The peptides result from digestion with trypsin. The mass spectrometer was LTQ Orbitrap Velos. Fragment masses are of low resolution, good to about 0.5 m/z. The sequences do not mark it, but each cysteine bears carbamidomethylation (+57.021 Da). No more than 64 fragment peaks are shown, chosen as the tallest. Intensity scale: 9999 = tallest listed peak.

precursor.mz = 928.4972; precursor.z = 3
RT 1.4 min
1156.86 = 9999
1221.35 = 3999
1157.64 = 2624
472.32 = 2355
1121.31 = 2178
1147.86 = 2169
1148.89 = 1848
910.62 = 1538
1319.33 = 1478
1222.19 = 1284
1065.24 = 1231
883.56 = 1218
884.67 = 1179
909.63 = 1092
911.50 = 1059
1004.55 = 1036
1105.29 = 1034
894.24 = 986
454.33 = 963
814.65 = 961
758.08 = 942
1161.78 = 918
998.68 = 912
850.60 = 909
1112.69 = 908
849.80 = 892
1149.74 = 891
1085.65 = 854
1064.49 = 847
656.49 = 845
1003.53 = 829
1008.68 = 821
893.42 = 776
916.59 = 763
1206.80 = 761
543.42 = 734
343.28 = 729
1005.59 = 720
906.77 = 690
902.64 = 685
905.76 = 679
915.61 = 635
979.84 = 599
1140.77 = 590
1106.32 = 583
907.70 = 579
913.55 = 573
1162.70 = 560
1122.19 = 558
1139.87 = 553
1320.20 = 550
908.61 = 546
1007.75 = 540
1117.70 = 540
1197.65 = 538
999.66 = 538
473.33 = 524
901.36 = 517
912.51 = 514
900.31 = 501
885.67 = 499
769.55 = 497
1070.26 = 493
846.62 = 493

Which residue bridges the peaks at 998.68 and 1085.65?
Gap of 86.97 observed, consistent with residue mass 87.03 for serine (S).

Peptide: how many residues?
27 amino acid residues.

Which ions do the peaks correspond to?
343.28	y3 +PVK
472.32	y4 +E
543.42	y5 +A
656.49	y6 +L
769.55	y7 +L
883.56	y9 +GG
998.68	y10 +D
1085.65	y11 +S
979.84	b19++
1121.31	b22++ +GLL
1221.35	b24++ +AE
1319.33	b26++ +PV
454.33	y4-H2O
1147.86	b23-H2O++
1064.49	y20++ or b21++
1156.86	b23++ or y12
473.33	y4 isotope
999.66	y10 isotope

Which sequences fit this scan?
* SLNIAASDNRPLYVIASDGGLLAEPVK (prob. 99%)

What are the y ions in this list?
y3, y4, y5, y6, y7, y9, y10 and y11.

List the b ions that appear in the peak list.
b19, b22, b24 and b26.